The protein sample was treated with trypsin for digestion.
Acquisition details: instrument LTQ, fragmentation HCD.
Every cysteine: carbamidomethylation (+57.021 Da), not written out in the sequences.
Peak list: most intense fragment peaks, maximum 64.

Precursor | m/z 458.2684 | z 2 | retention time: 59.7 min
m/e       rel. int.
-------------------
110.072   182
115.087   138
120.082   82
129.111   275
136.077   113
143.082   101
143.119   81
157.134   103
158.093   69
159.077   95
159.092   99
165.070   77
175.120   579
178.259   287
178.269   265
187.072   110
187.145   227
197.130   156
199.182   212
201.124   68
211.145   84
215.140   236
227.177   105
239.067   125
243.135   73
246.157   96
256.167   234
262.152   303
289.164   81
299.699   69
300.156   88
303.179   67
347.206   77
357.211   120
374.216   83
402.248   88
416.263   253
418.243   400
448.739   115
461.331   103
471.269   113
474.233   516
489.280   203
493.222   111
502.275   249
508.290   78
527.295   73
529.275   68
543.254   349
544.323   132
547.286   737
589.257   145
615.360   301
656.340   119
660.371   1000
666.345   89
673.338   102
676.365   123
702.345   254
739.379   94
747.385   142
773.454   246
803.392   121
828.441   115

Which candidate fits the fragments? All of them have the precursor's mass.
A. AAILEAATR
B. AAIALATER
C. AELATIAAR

Answer: A, AAILEAATR. Count of matched b and y ions: 8 for A, 5 for B and 2 for C.

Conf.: 99%
Labelled peaks: {"y1": 175.12, "y3": 347.21, "y4": 418.24, "y5": 547.29, "y6": 660.37, "y7": 773.45, "b2": 143.08, "b3": 256.17, "y1-NH3": 158.09, "y5-H2O": 529.28, "a2": 115.09}